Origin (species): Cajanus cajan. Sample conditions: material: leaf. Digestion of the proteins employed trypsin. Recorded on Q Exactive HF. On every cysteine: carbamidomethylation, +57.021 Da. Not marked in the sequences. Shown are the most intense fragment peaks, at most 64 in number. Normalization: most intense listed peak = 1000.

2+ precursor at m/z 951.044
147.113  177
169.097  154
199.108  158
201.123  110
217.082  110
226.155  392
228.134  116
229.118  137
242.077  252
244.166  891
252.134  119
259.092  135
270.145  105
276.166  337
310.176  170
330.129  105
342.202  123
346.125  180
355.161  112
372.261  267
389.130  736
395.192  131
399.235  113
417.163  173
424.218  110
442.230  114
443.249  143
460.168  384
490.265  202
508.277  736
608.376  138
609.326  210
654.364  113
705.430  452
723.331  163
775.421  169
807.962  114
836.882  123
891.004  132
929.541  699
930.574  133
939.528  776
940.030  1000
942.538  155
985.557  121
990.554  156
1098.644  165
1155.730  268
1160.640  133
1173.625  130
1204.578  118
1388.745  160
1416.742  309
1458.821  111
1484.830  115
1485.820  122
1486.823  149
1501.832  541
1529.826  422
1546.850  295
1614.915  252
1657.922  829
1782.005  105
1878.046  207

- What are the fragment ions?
  - y1 +K, 147.113
- y2 +P, 244.166
- y3 +K, 372.261
- b2 +LN, 228.134
- b3 +K[Carbamyl], 399.235
- b6 +YGR, 775.421
- b8 +PL, 985.557
- b9 +L, 1098.644
- b12 +GCT, 1416.742
- b13 +I, 1529.826
- b14 +K, 1657.922
- y2-H2O, 226.155
- y13-H2O, 1484.830
- y13-NH3, 1485.820
- a12, 1388.745
- a13, 1501.832
- precursor-NH3++, 942.538
- y13-NH3 M+1, 1486.823

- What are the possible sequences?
  LNK[Carbamyl]YGRPLLGCTIKPK
Chance of being right: 85%
Other candidates: none

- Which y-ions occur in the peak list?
  y1, y2 and y3.

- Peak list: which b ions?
  b2, b3, b6, b8, b9, b12, b13 and b14.

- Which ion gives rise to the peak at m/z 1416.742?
  Ion b12 is the peak at m/z 1416.742: the first 12 residues (LNKYGRPLLGCT), charge 1+.